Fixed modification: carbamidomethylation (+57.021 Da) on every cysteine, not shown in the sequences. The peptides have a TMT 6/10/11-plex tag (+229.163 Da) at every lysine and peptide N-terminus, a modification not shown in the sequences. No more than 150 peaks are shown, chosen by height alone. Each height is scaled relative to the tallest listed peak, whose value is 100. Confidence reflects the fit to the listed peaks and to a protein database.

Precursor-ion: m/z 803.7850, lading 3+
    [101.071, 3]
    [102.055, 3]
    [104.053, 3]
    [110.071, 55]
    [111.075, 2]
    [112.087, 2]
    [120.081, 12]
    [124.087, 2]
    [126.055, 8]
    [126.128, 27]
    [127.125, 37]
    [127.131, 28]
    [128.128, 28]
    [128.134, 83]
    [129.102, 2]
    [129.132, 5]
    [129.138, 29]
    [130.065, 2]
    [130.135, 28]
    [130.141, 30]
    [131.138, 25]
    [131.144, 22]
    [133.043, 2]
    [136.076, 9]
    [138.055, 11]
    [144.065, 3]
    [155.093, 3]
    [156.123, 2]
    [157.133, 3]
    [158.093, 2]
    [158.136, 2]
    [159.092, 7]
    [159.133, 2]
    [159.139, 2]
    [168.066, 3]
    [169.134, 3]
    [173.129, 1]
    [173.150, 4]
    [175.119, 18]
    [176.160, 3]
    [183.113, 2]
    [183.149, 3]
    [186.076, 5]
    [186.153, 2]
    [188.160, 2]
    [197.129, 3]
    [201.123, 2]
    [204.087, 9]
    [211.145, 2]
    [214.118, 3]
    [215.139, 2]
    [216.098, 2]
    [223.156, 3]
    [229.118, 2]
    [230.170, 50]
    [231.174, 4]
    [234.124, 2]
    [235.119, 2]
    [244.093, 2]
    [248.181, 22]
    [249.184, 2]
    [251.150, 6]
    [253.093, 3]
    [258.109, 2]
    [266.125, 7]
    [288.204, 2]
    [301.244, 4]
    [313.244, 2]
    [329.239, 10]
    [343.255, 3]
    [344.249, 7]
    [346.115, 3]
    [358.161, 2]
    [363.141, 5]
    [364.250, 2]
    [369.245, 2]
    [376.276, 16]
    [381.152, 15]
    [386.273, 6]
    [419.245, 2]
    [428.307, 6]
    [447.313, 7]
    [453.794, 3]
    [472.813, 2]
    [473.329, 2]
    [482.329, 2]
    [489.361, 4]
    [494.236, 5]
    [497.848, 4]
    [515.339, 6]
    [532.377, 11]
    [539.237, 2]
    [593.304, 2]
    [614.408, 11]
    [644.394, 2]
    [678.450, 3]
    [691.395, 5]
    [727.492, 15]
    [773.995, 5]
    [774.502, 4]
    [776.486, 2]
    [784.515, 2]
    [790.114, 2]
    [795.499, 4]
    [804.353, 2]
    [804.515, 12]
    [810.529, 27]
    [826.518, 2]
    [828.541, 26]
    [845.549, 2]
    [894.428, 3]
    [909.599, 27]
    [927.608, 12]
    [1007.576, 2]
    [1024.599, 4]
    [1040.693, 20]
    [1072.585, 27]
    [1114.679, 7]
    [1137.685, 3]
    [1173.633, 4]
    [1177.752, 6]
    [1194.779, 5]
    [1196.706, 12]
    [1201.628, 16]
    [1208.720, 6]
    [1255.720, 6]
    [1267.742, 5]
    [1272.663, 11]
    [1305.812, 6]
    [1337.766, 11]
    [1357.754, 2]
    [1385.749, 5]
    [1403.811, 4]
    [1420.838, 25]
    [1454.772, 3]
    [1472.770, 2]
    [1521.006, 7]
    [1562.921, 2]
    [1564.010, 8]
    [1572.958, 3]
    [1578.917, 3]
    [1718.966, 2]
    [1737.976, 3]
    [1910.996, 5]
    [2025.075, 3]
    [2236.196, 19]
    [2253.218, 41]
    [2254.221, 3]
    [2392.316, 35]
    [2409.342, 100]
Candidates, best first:
  RLPVMMDEALSYLEKR | confident, 99%
Modified residues: only the fixed ones
Elemental formula: C101[13C]8H183N25[15N]2O29S2
Theoretical neutral mass: 2408.3326 Da
Mass error: +0.3 ppm
Matched intensity: 48%
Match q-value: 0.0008
From protein: Dolichyl-phosphate beta-glucosyltransferase (ALG5, Q9Y673)
Position in protein: 79-94
Species: Homo sapiens
Observed mass: 2408.333 Da
Ion assignments:
parent	2409.342
reporter	128.134
whole tag	230.170
reporter	127.125
reporter	130.141
reporter	129.138
reporter	130.135
reporter	128.128
reporter	127.131
reporter	126.128
b7	1072.585
reporter	131.138
reporter	131.144
y1	175.119
b8	1201.628
b9	1272.663
y9	1337.766
y2	532.377
imm Y	136.076
b1	386.273
y8	1208.720
reporter	129.132
b10	1385.749
y14	1910.996
y6	1024.599
whole tag 13C	231.174
a8	1173.633
y7	1137.685
b11-H2O	1454.772
imm E	102.055
imm M	104.053
b4-NH3	678.450
b11	1472.770
imm R-NH3	112.087
b2-NH3	482.329
y3-NH3	644.394
a10	1357.754
y6-NH3	1007.576
b5	826.518
y1-NH3	158.093

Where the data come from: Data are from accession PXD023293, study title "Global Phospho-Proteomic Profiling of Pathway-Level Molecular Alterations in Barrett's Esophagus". In terms of species, the sample is from Homo sapiens. Sample conditions: material: esophageal biopsy; multiplexed: Barrett's esophagus, paired adjacent normal and non-Barrett's control biopsies. Peptides were produced with trypsin as the protease. For these measurements the instrument was Q Exactive HF-X. Fragments with a clear isotope pattern were recalculated as singly charged ions.